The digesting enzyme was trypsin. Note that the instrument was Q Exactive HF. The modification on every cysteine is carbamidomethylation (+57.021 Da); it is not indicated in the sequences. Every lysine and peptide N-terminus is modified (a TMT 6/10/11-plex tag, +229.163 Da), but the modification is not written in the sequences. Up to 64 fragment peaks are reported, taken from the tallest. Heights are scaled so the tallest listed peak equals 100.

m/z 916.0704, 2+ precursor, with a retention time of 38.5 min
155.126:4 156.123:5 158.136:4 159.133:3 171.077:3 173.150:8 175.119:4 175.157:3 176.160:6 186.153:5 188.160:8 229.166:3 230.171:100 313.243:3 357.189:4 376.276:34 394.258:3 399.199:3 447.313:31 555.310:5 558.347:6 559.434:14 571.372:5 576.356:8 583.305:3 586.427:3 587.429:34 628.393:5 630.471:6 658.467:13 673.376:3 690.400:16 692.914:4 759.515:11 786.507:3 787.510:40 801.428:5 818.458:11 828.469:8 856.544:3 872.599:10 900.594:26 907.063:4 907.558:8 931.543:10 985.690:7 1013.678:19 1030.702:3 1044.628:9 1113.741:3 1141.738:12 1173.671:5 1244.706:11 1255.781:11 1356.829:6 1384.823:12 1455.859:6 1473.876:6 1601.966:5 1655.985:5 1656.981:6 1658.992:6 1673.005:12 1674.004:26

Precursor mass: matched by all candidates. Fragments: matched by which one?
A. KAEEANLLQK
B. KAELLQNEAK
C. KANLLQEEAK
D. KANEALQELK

The answer is B.

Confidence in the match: firm
Peak annotations: 376.276 = y1 | 447.313 = y2 | 576.356 = y3 | 690.400 = y4 | 818.458 = y5 | 931.543 = y6 | 1044.628 = y7 | 1173.671 = y8 | 1244.706 = y9 | 587.429 = b1 | 658.467 = b2 | 787.510 = b3 | 900.594 = b4 | 1013.678 = b5 | 1141.738 = b6 | 571.372 = b6 2+ | 1255.781 = b7 | 628.393 = b7 2+ | 1384.823 = b8 | 692.914 = b8 2+ | 1455.859 = b9 | 558.347 = y3-H2O | 673.376 = y4-NH3 | 801.428 = y5-NH3 | 559.434 = a1 | 630.471 = a2 | 759.515 = a3 | 872.599 = a4 | 985.690 = a5 | 1113.741 = a6 | 1356.829 = a8 | 907.063 = precursor-H2O 2+ | 907.558 = precursor-NH3 2+ | 230.171 = tag ion